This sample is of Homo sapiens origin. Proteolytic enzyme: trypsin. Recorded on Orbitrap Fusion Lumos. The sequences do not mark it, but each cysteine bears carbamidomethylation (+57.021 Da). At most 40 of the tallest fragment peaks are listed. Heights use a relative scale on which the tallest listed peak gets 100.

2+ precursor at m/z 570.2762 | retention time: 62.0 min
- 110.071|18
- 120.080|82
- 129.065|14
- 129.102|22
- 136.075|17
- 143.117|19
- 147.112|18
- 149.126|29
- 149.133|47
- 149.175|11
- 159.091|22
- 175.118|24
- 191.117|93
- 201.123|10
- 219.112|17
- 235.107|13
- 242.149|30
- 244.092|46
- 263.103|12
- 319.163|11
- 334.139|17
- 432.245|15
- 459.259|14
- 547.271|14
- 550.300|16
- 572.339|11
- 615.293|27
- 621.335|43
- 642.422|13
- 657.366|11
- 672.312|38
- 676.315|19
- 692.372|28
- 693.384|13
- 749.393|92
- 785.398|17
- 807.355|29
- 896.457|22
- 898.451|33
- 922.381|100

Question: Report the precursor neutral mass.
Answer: It comes to 1138.538 Da, via (m/z − 1.00728) × 2.

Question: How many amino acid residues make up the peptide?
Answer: Residues: 11.

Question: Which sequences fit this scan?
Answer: AGDFGAAFVER
Confidence in the match: 99%

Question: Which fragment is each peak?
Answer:
- y7, 749.39
- imm F, 120.08
- b3, 244.09
- y5, 621.34
- y6, 692.37
- y1, 175.12
- y8, 896.46
- y4, 550.30
- b2, 129.07
Likely also present: GALLLGPPGCGK/2 at m/z 570.31, with y1 147.11, b3 242.15, y6 615.29, y7 672.31, y8 785.40